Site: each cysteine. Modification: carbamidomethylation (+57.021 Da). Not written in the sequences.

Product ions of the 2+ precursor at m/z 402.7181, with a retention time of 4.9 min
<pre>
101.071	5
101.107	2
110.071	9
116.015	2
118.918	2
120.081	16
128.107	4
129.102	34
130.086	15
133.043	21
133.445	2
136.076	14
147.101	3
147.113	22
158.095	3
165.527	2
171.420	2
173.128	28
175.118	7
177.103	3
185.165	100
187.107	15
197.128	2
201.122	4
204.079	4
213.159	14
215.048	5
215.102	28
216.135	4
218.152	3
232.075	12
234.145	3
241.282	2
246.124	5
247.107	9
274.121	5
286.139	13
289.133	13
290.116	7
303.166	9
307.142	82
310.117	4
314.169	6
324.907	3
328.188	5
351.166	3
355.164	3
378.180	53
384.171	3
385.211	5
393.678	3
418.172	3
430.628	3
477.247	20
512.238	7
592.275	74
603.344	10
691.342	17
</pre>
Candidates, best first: {"LVDVACK": "99%"}
Elemental formula: C34H61N9O11S; Precursor mass error: +0.6 ppm; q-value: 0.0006
Peak assignments:
185.165 a2
307.142 y2
592.275 y5
378.180 y3
129.102 y1-H2O
215.102 int VD
147.113 y1
133.043 Imm-C(cam)
477.247 y4
691.342 y6
187.107 int VD-CO
130.086 y1-NH3
213.159 b2
286.139 int DVA
289.133 y2-H2O
232.075 int AC
290.116 y2-NH3
314.169 int VDV
328.188 b3
204.079 int AC-CO
101.107 Imm-K

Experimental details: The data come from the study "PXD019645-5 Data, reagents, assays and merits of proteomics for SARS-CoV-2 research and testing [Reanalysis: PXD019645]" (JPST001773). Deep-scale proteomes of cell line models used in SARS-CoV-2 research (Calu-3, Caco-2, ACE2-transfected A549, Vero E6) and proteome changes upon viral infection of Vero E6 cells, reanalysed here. Enzyme: trypsin. Acquisition instrument: Orbitrap Fusion Lumos.